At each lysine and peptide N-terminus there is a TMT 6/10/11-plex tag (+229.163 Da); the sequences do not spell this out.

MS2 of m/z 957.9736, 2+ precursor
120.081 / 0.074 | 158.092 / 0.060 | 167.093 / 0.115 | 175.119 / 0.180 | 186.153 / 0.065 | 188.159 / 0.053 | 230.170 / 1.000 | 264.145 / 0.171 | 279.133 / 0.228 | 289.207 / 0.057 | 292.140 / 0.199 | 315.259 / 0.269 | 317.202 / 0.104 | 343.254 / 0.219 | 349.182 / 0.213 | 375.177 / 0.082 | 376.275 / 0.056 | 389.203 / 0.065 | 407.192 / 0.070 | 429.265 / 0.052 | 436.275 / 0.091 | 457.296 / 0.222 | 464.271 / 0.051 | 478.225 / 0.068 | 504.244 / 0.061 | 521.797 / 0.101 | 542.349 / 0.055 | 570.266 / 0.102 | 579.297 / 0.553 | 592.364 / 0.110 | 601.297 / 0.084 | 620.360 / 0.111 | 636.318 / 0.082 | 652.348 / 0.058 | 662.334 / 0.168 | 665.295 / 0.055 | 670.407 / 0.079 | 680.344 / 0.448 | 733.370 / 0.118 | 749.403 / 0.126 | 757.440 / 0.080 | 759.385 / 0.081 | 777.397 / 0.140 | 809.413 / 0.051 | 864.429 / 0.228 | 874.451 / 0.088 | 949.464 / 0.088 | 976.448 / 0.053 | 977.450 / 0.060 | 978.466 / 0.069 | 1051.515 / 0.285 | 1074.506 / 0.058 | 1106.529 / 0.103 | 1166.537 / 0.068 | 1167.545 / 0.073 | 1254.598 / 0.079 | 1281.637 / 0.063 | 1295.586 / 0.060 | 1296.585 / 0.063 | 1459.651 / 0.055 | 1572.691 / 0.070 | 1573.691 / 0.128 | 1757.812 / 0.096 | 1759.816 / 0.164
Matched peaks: 175.12 -> y1, 349.18 -> y3, 478.23 -> y4, 809.41 -> y7, 1051.52 -> y9, 1166.54 -> y10, 1295.59 -> y11, 1572.69 -> y13, 343.25 -> b1, 457.30 -> b2, 620.36 -> b3, 749.40 -> b4, 864.43 -> b5, 978.47 -> b6, 1106.53 -> b7, 158.09 -> y1-NH3, 315.26 -> a1, 592.36 -> a3, 949.46 -> precursor-NH3 2+, 120.08 -> immonium F, 230.17 -> tag ion, 1167.55 -> y10 isotope, 1296.59 -> y11 isotope, 1573.69 -> y13 isotope
Proposed peptide: INYEDNQFAIESSR
P(correct): 0.99
Calculated mass: 1913.9322 Da
Mass error: +0.2 ppm
Backbone bonds with an ion: 10 of 13
Precursor neutral mass: 1913.933 Da

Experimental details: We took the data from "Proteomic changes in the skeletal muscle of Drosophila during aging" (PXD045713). Organism(s): Drosophila melanogaster. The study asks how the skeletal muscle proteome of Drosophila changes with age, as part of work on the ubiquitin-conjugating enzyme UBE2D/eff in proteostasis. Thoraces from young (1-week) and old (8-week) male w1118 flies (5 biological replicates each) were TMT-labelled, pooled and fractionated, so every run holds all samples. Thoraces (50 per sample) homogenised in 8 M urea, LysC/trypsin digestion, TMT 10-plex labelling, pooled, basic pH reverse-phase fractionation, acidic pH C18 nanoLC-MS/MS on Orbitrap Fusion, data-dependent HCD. Conditions of this sample: run type: fraction series; strain: w1118; material: thorax (skeletal muscle), male; mixed conditions: age 1 week and 8 weeks; fraction: 10. Proteolysis was carried out with trypsin. Instrument: Orbitrap Fusion (fragmentation by HCD).